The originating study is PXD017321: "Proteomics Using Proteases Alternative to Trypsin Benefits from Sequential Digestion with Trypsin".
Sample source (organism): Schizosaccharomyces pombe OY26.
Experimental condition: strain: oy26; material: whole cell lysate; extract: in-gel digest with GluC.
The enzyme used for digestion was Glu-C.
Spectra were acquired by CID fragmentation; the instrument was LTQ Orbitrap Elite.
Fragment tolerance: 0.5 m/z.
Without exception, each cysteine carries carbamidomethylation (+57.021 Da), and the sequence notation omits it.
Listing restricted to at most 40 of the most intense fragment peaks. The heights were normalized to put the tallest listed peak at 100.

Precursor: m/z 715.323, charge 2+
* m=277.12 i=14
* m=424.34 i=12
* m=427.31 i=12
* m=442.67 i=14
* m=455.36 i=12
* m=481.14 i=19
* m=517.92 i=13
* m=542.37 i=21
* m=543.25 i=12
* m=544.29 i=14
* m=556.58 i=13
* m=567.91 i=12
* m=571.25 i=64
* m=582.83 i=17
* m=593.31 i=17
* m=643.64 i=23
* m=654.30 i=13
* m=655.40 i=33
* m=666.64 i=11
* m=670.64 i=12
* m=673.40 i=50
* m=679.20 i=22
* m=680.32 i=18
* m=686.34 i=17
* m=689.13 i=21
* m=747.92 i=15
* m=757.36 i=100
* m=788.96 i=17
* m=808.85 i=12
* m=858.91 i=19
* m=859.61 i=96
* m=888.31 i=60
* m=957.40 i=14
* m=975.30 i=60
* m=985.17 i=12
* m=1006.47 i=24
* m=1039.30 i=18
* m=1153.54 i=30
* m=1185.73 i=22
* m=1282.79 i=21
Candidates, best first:
1) MIPLSMGEFFEE, 0.99
Modified residues: none
Formula: C65H96N12O20S2
Calculated mass: 1428.6305 Da
Bond coverage: 6 of 11
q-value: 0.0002
Protein: Syntaxin-like protein psy1 (psy1, Q9USH7)
Position in protein: 13-24
Order not shown by the fragments: M1-L4, G7-E8
Identified fragments:
| m/z | ion |
|---|---|
| 277.12 | y2 |
| 424.34 | y3 |
| 427.31 | a4 |
| 455.36 | b4 |
| 542.37 | b5 |
| 571.25 | y4 |
| 655.40 | b6-H2O |
| 673.40 | b6 |
| 757.36 | y6 |
| 859.61 | b8 |
| 888.31 | y7 |
| 957.40 | y8-H2O |
| 975.30 | y8 |
| 1006.47 | b9 |
| 1153.54 | b10 |